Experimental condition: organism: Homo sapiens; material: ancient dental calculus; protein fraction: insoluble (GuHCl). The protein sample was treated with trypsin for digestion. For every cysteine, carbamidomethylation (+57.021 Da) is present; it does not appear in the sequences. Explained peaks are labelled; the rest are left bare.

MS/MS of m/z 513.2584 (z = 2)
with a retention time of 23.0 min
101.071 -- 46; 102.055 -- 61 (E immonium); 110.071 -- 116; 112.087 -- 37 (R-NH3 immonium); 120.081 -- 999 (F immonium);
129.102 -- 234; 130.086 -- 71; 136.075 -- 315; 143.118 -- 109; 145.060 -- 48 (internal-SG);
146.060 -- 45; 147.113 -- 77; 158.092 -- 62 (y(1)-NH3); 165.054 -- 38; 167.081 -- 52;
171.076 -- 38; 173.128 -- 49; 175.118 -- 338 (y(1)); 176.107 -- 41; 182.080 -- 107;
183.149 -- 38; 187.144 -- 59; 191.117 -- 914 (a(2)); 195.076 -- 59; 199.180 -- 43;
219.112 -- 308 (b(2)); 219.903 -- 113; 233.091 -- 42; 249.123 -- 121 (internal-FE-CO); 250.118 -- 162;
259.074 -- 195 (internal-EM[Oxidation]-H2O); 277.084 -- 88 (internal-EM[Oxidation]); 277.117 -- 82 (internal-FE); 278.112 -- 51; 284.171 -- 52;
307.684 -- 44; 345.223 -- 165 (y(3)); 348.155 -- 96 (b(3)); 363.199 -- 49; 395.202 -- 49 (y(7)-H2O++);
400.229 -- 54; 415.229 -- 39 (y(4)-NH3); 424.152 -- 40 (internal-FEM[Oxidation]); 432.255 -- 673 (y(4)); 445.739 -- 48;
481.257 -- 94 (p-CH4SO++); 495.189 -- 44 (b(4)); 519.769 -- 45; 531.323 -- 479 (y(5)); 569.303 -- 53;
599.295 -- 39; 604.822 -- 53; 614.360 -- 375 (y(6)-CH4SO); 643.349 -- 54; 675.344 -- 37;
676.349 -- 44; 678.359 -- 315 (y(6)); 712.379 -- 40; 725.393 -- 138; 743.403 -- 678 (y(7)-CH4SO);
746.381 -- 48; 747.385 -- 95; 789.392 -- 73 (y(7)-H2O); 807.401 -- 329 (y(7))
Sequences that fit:
* AFEM[Oxidation]VSGLR [99%]
PTMs: oxidation on M4
Molecular formula: C44H72N12O14S
Share of listed intensity explained: 71%
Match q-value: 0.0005
Observed mass: 1024.502 Da